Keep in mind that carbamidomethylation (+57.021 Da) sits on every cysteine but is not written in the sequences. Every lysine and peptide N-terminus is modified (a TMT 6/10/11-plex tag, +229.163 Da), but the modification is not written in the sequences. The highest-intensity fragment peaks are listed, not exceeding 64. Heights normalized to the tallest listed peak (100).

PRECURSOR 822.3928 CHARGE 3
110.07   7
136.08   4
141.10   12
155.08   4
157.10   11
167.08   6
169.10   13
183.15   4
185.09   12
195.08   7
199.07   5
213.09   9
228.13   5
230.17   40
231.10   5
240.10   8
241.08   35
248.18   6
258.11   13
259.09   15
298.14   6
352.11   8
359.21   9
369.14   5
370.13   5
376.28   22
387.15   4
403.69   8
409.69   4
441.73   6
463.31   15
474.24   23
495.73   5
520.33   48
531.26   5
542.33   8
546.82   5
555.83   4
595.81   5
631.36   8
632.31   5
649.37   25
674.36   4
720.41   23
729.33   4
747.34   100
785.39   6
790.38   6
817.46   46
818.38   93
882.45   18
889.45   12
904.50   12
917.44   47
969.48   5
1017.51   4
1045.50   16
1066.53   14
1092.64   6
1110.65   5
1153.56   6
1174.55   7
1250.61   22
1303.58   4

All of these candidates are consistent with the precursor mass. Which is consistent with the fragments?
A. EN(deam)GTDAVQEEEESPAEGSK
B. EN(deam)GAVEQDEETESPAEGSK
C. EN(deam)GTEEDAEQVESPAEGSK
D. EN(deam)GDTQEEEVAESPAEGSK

Candidate A. Series b and y, matched ions: 17 for A, 12 for B, 12 for C and 11 for D.

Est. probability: 99%
Fragment annotation:
b5+: 747.34
b6+: 818.38
y3+: 520.33
b7+: 917.44
y6+: 817.46
cleaved tag: 230.17
internal EE-H2O: 241.08
y4+: 649.37
y5+: 720.41
b2+: 474.24
y1+: 376.28
b8+: 1045.50
internal EE: 259.09
y2+: 463.31
internal PA: 169.10
internal QE: 258.11
internal SP: 185.09
a7+: 889.45
y7+: 904.50
internal PA-CO: 141.10
internal SP-CO: 157.10
b1+: 359.21
y4-H2O+: 631.36
internal QE-H2O: 240.10
b9+: 1174.55
a6+: 790.38
internal SP-H2O: 167.08
internal PAE: 298.14
b4+: 632.31
internal QEE-H2O: 369.14
internal EE-CO: 231.10
b3+: 531.26
internal VQ: 228.13
b5-H2O+: 729.33
b10+: 1303.58
internal QEE: 387.15
a8+: 1017.51